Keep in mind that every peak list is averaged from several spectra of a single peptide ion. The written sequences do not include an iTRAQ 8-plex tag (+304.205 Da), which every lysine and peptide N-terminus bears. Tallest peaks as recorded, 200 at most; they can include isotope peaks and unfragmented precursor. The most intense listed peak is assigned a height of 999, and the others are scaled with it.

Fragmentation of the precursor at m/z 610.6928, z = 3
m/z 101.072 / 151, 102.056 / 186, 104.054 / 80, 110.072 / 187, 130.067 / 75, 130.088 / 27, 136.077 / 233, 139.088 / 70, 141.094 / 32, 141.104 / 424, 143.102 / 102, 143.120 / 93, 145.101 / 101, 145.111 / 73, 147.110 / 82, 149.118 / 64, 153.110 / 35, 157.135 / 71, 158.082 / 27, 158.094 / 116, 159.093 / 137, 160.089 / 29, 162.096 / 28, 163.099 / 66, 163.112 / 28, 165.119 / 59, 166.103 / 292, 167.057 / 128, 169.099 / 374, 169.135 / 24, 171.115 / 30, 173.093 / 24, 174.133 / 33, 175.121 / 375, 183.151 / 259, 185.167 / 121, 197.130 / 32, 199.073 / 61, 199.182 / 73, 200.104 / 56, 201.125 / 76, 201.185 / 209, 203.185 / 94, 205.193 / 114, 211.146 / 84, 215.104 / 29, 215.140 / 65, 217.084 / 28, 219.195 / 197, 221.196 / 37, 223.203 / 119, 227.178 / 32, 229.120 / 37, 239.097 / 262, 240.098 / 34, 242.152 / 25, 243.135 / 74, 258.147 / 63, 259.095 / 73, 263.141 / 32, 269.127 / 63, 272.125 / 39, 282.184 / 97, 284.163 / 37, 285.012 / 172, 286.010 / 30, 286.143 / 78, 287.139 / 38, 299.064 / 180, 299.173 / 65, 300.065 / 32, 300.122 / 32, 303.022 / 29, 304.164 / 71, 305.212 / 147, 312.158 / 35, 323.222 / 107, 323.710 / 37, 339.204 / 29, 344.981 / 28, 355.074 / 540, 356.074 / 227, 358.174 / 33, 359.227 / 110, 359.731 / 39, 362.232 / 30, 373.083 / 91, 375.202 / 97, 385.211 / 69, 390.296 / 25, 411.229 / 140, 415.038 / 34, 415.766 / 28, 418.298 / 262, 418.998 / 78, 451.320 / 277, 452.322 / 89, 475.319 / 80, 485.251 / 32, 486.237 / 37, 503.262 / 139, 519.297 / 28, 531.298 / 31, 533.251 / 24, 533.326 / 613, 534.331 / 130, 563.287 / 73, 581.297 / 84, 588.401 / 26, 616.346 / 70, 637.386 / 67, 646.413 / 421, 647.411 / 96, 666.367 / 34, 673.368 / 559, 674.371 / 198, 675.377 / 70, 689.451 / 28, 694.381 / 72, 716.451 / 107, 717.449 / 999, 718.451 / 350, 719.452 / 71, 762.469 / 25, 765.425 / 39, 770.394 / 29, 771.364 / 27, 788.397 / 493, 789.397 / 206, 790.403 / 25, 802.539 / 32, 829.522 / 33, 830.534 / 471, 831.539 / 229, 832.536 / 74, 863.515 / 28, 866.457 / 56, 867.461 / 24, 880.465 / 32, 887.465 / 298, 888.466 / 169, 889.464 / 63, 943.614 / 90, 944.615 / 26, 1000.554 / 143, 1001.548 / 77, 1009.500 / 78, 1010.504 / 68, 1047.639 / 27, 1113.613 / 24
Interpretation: LDLALLVDGLQAER
Match probability: 0.99
Not ruled out: none close
Modified residues: only the fixed ones
Formula: C74[13C]7H140N21[15N]O25
Source protein: Sulfate adenylyltransferase subunit 1 (cysN, P23845)
Residues: 76-89
Protein's organism: Escherichia coli
Fragment ions: 101.07 is imm. Q, 102.06 is imm. E, 158.09 is y1-NH3+, 175.12 is y1+, 272.13 is int(VDG), 286.14 is int(DGL), 287.14 is y2-NH3+, 299.17 is int(GLQ), 304.16 is y2+, 305.21 is intact tag, 358.17 is y3-NH3+, 375.20 is y3+, 385.21 is int(LVDG), 418.30 is b1+, 485.25 is y4-H2O+, 486.24 is y4-NH3+, 503.26 is y4+, 533.33 is b2+, 534.33 is b2+ iso1, 616.35 is y5+, 646.41 is b3+, 647.41 is b3+ iso1, 673.37 is y6+, 674.37 is y6+ iso1, 675.38 is y6+ iso2, 689.45 is a4+, 717.45 is b4+, 718.45 is b4+ iso1, 719.45 is b4+ iso2, 771.36 is y7-NH3+, 788.40 is y7+, 789.40 is y7+ iso1, 790.40 is y7+ iso2, 802.54 is a5+, 830.53 is b5+, 831.54 is b5+ iso1, 832.54 is b5+ iso2, 887.47 is y8+, 888.47 is y8+ iso1, 889.46 is y8+ iso2, 943.61 is b6+, 944.62 is b6+ iso1, 1000.55 is y9+, 1001.55 is y9+ iso1

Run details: The origin of the sample is Escherichia coli. Precursor fragmentation: HCD.